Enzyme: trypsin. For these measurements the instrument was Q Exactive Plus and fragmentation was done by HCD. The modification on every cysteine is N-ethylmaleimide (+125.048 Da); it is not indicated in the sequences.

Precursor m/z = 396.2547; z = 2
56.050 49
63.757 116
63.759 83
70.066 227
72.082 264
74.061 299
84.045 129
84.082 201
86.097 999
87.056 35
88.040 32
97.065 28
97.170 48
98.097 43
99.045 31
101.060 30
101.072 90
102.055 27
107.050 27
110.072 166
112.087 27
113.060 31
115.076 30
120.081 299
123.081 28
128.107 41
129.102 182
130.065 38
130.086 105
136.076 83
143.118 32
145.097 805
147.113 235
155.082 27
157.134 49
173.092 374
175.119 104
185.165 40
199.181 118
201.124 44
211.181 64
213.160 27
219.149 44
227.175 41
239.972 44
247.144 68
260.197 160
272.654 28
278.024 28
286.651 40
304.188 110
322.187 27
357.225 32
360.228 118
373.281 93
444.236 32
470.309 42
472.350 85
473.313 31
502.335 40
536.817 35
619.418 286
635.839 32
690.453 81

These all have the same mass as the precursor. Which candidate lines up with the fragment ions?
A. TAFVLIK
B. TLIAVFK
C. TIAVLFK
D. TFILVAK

Result: A, TAFVLIK.

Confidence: 99%
Peak labels:
  147.113 y1 +K
  260.197 y2 +I
  373.281 y3 +L
  472.350 y4 +V
  619.418 y5 +F
  690.453 y6 +A
  173.092 b2 +TA
  129.102 y1-H2O
  130.086 y1-NH3
  155.082 b2-H2O
  74.061 a1
  145.097 a2
  185.165 internal VL-CO
  199.181 internal LI-CO
  213.160 internal VL
  219.149 internal FV-CO
  227.175 internal LI
  247.144 internal FV
  360.228 internal FVL
  473.313 internal FVLI
  72.082 V immonium
  84.082 K-NH3 immonium
  86.097 L/I immonium
  120.081 F immonium